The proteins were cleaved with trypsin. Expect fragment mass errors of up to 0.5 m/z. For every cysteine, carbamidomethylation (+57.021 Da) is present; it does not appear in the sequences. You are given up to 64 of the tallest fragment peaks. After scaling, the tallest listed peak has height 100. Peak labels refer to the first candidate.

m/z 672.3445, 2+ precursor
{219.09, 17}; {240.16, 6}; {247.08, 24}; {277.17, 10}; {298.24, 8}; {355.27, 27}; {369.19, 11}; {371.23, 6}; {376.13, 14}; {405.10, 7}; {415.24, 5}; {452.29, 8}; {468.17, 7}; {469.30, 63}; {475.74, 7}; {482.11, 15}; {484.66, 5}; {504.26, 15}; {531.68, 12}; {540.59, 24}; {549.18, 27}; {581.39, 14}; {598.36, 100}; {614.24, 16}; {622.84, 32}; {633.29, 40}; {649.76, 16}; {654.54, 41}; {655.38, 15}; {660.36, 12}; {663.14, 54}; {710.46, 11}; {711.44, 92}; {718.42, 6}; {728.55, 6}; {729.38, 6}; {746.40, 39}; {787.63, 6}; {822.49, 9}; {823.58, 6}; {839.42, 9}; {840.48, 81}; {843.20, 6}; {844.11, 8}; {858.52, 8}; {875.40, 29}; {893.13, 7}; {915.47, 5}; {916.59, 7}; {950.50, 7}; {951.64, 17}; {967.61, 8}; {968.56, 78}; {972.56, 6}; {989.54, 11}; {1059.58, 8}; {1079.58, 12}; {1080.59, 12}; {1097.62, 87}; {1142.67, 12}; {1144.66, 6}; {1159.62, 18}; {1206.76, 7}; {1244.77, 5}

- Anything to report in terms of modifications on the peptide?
  Yes, the peptide is modified: a heavy SILAC label on R11.

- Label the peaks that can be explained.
  y2 +LR[Label:13C(6)15N(4)] (298.24), y3 +G (355.27), y4 +N (469.30), y5 +E (598.36), y6 +L (711.44), y7 +E (840.48), y8 +Q (968.56), y9 +E (1097.62), y10 +F (1244.77), y10²⁺ (622.84), b2 +VF (247.08), b3 +E (376.13), b4 +Q (504.26), b5 +E (633.29), b6 +L (746.40), b7 +E (875.40), b8 +N (989.54), b10 +GL (1159.62), y4-NH3 (452.29), y5-NH3 (581.39), y7-H2O (822.49), y8-H2O (950.50), y8-H2O²⁺ (475.74), y9-H2O (1079.58), b6-NH3 (729.38), b7-NH3 (858.52), b8-NH3 (972.56), a2 (219.09), a6 (718.42), p-H2O²⁺ (663.14), y7-H2O+i (823.58)

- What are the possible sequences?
  VFEQELENGLR[Label:13C(6)15N(4)], almost certain, 99%

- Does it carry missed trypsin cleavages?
  Missed cleavages: none.

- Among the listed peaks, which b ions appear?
  b2, b3, b4, b5, b6, b7, b8 and b10.

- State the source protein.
  Peptidase M16 family protein (NWMN_1188, A0A0H3K8A8), residues 13 to 23.

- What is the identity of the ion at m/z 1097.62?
  Ion: y9. m/z: 1097.62. Corresponds to the last 9 residues (EQELENGLR), charge 1+.